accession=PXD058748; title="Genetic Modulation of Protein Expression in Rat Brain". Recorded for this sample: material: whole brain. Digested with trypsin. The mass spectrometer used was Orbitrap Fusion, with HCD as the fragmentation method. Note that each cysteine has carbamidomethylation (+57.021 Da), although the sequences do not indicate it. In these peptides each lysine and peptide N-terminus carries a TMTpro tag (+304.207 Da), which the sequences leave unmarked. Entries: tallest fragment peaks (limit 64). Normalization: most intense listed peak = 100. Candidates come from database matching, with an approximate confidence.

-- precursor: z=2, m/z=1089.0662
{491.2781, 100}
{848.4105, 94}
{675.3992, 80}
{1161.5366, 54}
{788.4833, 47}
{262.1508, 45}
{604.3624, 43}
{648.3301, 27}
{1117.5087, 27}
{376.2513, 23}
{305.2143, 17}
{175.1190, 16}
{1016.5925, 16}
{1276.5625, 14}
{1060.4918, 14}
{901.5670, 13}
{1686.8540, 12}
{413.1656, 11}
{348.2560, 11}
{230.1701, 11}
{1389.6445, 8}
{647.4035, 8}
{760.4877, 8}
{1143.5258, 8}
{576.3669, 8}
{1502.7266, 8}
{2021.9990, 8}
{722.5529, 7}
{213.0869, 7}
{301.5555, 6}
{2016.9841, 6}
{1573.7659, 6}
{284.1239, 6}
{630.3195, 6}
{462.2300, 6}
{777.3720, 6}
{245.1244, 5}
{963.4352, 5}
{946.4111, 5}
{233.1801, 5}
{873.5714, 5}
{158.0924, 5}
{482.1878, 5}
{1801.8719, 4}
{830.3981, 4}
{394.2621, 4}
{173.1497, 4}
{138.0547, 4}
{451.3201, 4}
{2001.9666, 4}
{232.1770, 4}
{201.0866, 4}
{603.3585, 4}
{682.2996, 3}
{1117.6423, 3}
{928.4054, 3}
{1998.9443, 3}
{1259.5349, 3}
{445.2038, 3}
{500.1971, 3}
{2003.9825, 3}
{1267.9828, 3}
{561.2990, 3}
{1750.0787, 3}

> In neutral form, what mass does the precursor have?
First m/z − 1.00728, then × 2: 2176.118 Da.

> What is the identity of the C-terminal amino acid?
Arginine, symbol R.

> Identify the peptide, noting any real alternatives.
ADLALIDTPDAESVAESR (prob. 99%)

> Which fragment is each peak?
158.0924 → y1-NH3
175.1190 → y1
201.0866 → int AE
213.0869 → int PD
245.1244 → y2-NH3
262.1508 → y2
284.1239 → int PDA
305.2143 → whole tag
348.2560 → a1
376.2513 → b1
413.1656 → int PDAE
445.2038 → y4-NH3
462.2300 → y4
491.2781 → b2
500.1971 → int PDAES
561.2990 → y5
576.3669 → a3
604.3624 → b3
630.3195 → y6-H2O
647.4035 → a4
648.3301 → y6
675.3992 → b4
760.4877 → a5
777.3720 → y7
788.4833 → b5
830.3981 → y8-H2O
848.4105 → y8
873.5714 → a6
901.5670 → b6
946.4111 → y9-NH3
963.4352 → y9
1016.5925 → b7
1060.4918 → y10
1117.6423 → b8
1143.5258 → y11-H2O
1161.5366 → y11
1259.5349 → y12-NH3
1276.5625 → y12
1389.6445 → y13
1502.7266 → y14
1573.7659 → y15
1686.8540 → y16
1801.8719 → y17

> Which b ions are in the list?
b1, b2, b3, b4, b5, b6, b7 and b8.

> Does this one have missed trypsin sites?
No, none.

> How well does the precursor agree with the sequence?
The theoretical m/z is 1089.0665, which gives an error of -0.3 ppm.